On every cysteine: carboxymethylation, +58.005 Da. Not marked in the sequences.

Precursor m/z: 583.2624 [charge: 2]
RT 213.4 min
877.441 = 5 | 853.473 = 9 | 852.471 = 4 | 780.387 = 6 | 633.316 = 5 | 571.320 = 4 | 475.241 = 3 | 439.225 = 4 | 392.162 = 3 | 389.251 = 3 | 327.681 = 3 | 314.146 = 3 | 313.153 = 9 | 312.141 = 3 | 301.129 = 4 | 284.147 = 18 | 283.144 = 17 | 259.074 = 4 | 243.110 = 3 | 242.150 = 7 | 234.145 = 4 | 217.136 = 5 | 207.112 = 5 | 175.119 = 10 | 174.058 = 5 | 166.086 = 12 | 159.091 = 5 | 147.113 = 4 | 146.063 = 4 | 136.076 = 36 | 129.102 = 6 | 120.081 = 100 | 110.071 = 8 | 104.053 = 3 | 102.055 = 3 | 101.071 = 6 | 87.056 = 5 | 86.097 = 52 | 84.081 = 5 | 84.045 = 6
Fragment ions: 84.045 [immonium E-H2O], 86.097 [immonium L/I], 102.055 [immonium E], 104.053 [immonium M], 120.081 [immonium F], 146.063 [a1], 174.058 [b1], 175.119 [y1], 389.251 [y3], 439.225 [y7^2], 633.316 [y5], 780.387 [y6], 877.441 [y7]
Proposed peptide: (ac)-MDPFEDTLR (prob. 99%)
Formula: C50H76N12O18S; Calculated monoisotopic mass: 1164.5121 Da; Precursor error: -1.6 ppm; Matched intensity: 51%; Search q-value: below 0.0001; From protein: Aldehyde dehydrogenase (ALDH3B1, U3F035); Location: 1-9; Protein's organism: Callithrix jacchus; Precursor neutral mass: 1164.510 Da

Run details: Organisms in this study: Callithrix jacchus and Mus musculus. The study tracks how the protein composition of the postsynaptic density changes during brain development in mice (2 to 12 weeks) and common marmosets (0 to 24 months) using label-free proteomics of purified postsynaptic density fractions. This dataset holds a single marmoset brain run, so it supports no within-dataset comparison. Sample details: health: normal; time: adult; extract: postsynaptic density fraction. The enzyme used for digestion was trypsin. Instrument: Q Exactive HF-X; fragmentation: HCD.